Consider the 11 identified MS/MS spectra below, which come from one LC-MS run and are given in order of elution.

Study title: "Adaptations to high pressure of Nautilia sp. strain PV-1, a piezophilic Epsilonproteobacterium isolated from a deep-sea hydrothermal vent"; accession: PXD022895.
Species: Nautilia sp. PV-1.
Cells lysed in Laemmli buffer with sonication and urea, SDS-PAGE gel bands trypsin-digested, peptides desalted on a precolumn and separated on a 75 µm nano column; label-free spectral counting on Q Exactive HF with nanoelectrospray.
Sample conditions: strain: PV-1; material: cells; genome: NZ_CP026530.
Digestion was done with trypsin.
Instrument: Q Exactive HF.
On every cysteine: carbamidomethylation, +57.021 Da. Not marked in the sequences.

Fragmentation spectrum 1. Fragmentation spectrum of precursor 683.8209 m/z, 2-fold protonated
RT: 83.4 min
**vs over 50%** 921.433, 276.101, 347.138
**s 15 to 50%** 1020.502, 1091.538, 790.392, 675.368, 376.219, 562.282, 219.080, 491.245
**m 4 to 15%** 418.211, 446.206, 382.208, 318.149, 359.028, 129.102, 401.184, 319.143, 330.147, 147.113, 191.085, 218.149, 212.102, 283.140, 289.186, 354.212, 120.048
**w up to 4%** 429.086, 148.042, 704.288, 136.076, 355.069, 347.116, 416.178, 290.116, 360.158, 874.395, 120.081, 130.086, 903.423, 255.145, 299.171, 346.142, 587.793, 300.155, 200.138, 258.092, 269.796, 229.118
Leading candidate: GAM[+15.9949]AVMDIADSAAK
How sure: very high
Molecular formula: C55H95N15O21S2 | Calculated mass: 1365.6268 Da
Fragment assignments: y1-H2O = 129.102 | y1-NH3 = 130.086 | y1 = 147.113 | AM[+15.9949]-CO internal = 191.085 | y2-H2O = 200.138 | b3-CH4SO = 212.102 | y2 = 218.149 | AM[+15.9949] internal = 219.080 | DI internal = 229.118 | b3-H2O = 258.092 | b3 = 276.101 | b4-CH4SO = 283.140 | y3 = 289.186 | AM[+15.9949]A internal = 290.116 | DIA internal = 300.155 | M[+15.9949]AV internal = 318.149 | a4 = 319.143 | VMD internal = 346.142 | b4 = 347.138 | MDI internal = 360.158 | y4 = 376.219 | b5-CH4SO = 382.208 | a5 = 418.211 | b5 = 446.206 | y5 = 491.245 | y6 = 562.282 | y7 = 675.368 | y8 = 790.392 | y9-H2O = 903.423 | y9 = 921.433 | y10 = 1020.502 | y11 = 1091.538

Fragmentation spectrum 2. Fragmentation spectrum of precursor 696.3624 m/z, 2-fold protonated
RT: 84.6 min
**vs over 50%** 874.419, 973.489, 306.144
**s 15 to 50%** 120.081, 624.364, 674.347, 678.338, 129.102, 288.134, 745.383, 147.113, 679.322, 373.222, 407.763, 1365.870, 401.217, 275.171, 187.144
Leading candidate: FGTLVEAADNVQK
How sure: very high
Molecular formula: C61H98N16O21 | Calculated mass: 1390.7092 Da
Fragment assignments: F immonium = 120.081 | y1-H2O = 129.102 | y1 = 147.113 | y2 = 275.171 | b3-H2O = 288.134 | b3 = 306.144 | b4-H2O = 401.217 | y6 = 674.347 | y7 = 745.383 | y8 = 874.419 | y9 = 973.489

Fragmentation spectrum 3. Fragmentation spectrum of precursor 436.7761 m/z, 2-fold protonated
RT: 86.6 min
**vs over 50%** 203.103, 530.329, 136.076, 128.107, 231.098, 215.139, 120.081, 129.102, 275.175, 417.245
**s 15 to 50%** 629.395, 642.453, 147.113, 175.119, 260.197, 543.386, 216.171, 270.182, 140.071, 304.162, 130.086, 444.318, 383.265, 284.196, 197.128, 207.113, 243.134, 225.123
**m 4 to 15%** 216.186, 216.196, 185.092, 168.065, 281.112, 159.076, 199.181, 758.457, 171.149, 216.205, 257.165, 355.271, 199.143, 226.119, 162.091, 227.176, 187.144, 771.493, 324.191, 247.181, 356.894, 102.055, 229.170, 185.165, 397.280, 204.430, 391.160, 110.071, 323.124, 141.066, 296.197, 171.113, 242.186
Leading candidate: TEVVALIK
How sure: very high
Molecular formula: C40H73N9O12 | Calculated mass: 871.5379 Da
Fragment assignments: E immonium = 102.055 | y1-H2O = 129.102 | y1-NH3 = 130.086 | y1 = 147.113 | a2 = 203.103 | b2 = 231.098 | y2-H2O = 242.186 | y2 = 260.197 | VVA internal = 270.182 | VAL internal = 284.196 | y3-H2O = 355.271 | VVAL internal = 383.265 | VALI internal = 397.280 | y4 = 444.318 | y5 = 543.386 | y6 = 642.453 | y7 = 771.493

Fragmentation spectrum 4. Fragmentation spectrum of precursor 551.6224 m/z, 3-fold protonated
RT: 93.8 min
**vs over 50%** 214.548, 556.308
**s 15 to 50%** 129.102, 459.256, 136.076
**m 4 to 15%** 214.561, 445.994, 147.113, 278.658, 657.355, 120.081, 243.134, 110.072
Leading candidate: YKFESVEITPPNTK
How sure: high
Molecular formula: C76H117N17O24 | Calculated mass: 1651.8457 Da
Fragment assignments: F immonium = 120.081 | y1-H2O = 129.102 | Y immonium = 136.076 | y1 = 147.113 | EI internal = 243.134 | y5^2+ = 278.658 | y4 = 459.256 | y5 = 556.308 | y6 = 657.355

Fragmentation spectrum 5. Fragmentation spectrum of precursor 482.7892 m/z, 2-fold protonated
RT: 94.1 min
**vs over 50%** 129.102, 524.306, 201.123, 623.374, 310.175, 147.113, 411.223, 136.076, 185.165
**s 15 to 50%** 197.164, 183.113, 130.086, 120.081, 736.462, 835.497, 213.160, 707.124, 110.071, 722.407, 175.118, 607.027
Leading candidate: EVLVLTYK
How sure: very high
Molecular formula: C46H77N9O13 | Calculated mass: 963.5641 Da
Fragment assignments: y1-H2O = 129.102 | y1-NH3 = 130.086 | Y immonium = 136.076 | y1 = 147.113 | VL-CO internal = 185.165 | a2 = 201.123 | VL internal = 213.160 | y2 = 310.175 | y3 = 411.223 | y4 = 524.306 | y5 = 623.374 | y6 = 736.462

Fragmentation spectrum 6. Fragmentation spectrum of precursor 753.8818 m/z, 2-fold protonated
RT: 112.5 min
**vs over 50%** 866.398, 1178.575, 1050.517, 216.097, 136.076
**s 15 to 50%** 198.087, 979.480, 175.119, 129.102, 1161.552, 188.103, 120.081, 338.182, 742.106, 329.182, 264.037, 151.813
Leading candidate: NTIQAIINGDEYR
How sure: very high
Molecular formula: C64H103N19O23 | Calculated mass: 1505.7474 Da
Fragment assignments: Y immonium = 136.076 | y1 = 175.119 | a2 = 188.103 | b2-H2O = 198.087 | b2 = 216.097 | b3 = 329.182 | y2 = 338.182 | y7 = 866.398 | y8 = 979.480 | y9 = 1050.517 | y10-NH3 = 1161.552 | y10 = 1178.575

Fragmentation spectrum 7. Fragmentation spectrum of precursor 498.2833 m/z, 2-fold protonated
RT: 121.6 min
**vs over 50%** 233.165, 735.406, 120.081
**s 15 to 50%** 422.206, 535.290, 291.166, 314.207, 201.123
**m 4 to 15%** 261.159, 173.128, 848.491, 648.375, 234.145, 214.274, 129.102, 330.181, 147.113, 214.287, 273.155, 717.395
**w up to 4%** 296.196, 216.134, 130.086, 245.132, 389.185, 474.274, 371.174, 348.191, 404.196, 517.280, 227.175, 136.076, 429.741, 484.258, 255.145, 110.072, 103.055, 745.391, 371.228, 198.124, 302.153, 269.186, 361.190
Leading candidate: FISILMGSK
How sure: very high
Molecular formula: C46H78N10O12S | Calculated mass: 994.5521 Da
Fragment assignments: F immonium = 120.081 | y1-H2O = 129.102 | y1-NH3 = 130.086 | y1 = 147.113 | IS-CO internal = 173.128 | IS internal = 201.123 | y2-H2O = 216.134 | IL internal = 227.175 | a2 = 233.165 | y2 = 234.145 | LM internal = 245.132 | b2 = 261.159 | y3-H2O = 273.155 | y3 = 291.166 | ISI-H2O internal = 296.196 | LMG internal = 302.153 | ISI internal = 314.207 | b3-H2O = 330.181 | b3 = 348.191 | LMGS internal = 389.185 | y4-H2O = 404.196 | y4 = 422.206 | y5-H2O = 517.280 | y5 = 535.290 | y6 = 648.375 | y7-H2O = 717.395 | y7 = 735.406 | y8 = 848.491

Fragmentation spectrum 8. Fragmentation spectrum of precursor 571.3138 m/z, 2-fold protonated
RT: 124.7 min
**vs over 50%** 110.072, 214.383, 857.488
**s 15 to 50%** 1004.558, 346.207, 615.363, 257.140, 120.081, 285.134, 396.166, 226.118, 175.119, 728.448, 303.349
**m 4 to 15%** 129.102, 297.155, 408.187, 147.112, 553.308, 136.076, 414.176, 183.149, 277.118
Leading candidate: HFEIPVMLR
How sure: very high
Molecular formula: C53H84N14O12S | Calculated mass: 1140.6114 Da
Fragment assignments: H immonium = 110.072 | F immonium = 120.081 | y1 = 175.119 | a2 = 257.140 | FE internal = 277.118 | b2 = 285.134 | b3-H2O = 396.166 | b3 = 414.176 | y5 = 615.363 | y6 = 728.448 | y7 = 857.488 | y8 = 1004.558

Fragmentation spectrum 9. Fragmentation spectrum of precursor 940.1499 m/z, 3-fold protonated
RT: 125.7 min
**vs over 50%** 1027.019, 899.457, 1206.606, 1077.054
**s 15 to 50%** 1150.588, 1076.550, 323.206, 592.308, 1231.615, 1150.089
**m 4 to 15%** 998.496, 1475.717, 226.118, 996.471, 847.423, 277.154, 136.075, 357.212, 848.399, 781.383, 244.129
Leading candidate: GSVIYFVGPTPPKPGDPIGSAGPTTSYR
How sure: high
Molecular formula: C129H196N32O39 | Calculated mass: 2817.4337 Da
Fragment assignments: Y immonium = 136.075 | b3-H2O = 226.118 | b3 = 244.129 | IY internal = 277.154 | PPK internal = 323.206 | b4 = 357.212 | PPKPGD internal = 592.308 | y7 = 781.383 | y18^2+ = 899.457 | y10 = 996.471 | y20^2+ = 998.496 | y21^2+ = 1027.019 | y22^2+ = 1076.550 | y22^2+ isotope = 1077.054 | y23^2+ = 1150.089 | y23^2+ isotope = 1150.588 | y12 = 1206.606 | y24^2+ = 1231.615 | y15 = 1475.717

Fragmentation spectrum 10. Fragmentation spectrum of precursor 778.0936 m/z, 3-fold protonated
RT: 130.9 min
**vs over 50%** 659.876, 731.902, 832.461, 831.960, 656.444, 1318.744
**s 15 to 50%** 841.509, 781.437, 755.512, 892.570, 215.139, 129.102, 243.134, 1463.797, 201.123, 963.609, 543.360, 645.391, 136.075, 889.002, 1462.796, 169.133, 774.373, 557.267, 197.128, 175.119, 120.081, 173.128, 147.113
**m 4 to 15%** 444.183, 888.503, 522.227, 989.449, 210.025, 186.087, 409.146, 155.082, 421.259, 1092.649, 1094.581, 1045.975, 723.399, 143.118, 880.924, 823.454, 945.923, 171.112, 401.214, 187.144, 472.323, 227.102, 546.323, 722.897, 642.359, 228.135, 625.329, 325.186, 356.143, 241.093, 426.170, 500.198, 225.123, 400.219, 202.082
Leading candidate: IGGGSGQITVGSPEEAHVLAIALR
How sure: very high
Molecular formula: C101H170N30O33 | Calculated mass: 2331.2547 Da
Fragment assignments: a2 = 143.118 | b2 = 171.112 | TV-CO internal = 173.128 | y1 = 175.119 | GQ internal = 186.087 | IT-CO internal = 187.144 | IT-H2O internal = 197.128 | TV internal = 201.123 | GGS internal = 202.082 | IT internal = 215.139 | PE internal = 227.102 | b3 = 228.135 | PEE internal = 356.143 | GQIT internal = 400.219 | y4 = 472.323 | y5 = 543.360 | b7 = 557.267 | y6 = 656.444 | y12^2+ = 659.876 | y14-H2O^2+ = 722.897 | y14-H2O^2+ isotope = 723.399 | y14^2+ = 731.902 | y7 = 755.512 | y15^2+ = 781.437 | y16-NH3^2+ = 823.454 | y16^2+ = 831.960 | y16^2+ isotope = 832.461 | y17^2+ = 888.503 | y8 = 892.570 | y9 = 963.609 | y10 = 1092.649 | y12 = 1318.744 | y14 = 1462.796 | y14 isotope = 1463.797

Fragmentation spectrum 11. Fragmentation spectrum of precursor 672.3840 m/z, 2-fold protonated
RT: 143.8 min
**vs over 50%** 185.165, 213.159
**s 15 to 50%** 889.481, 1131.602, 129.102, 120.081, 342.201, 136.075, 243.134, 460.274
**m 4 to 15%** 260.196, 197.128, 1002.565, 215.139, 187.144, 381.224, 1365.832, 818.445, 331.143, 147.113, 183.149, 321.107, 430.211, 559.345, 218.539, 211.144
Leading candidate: VLELAQMVAEKL
How sure: very high
Molecular formula: C60H106N14O18S | Calculated mass: 1342.7530 Da
Fragment assignments: a2 = 185.165 | b2 = 213.159 | LE-CO internal = 215.139 | LE internal = 243.134 | y2 = 260.196 | AQM internal = 331.143 | b3 = 342.201 | AQMV internal = 430.211 | y4 = 460.274 | y5 = 559.345 | y7 = 818.445 | y8 = 889.481 | y9 = 1002.565 | y10 = 1131.602